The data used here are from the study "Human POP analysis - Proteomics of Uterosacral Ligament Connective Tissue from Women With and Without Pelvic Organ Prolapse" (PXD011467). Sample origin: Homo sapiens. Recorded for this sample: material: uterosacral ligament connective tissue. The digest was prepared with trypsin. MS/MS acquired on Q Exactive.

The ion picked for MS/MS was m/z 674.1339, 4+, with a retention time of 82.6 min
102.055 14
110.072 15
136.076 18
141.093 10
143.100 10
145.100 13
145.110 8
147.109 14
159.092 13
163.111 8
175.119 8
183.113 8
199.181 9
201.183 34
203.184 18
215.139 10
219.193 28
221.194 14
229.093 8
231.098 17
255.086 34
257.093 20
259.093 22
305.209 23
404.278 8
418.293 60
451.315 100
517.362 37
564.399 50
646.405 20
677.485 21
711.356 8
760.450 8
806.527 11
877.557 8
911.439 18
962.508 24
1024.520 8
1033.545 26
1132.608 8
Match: [iTRAQ8plex]-IVENSDAVTEILNNAELLK[iTRAQ8plex] (confidence 99%)
Modified residues: an iTRAQ 8-plex tag on the N-terminus and an iTRAQ 8-plex tag on K19
Chemical formula: C104[13C]14H201N29[15N]2O39
Calculated monoisotopic mass: 2692.5108 Da
Error: -1.6 ppm
Intensity explained: 55%
Bonds covered: 12 of 18
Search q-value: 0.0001
Order not shown by the fragments: S5-D6, T9-N14
Peak identities:
451.315	y1
418.293	b1
564.399	y2
517.362	b2
1033.545	b7
962.508	b6
305.209	intact tag
677.485	y3
646.405	b3
231.098	int. TE
102.055	imm. E
806.527	y4
229.093	int. NN
760.450	b4
1132.608	b8
877.557	y5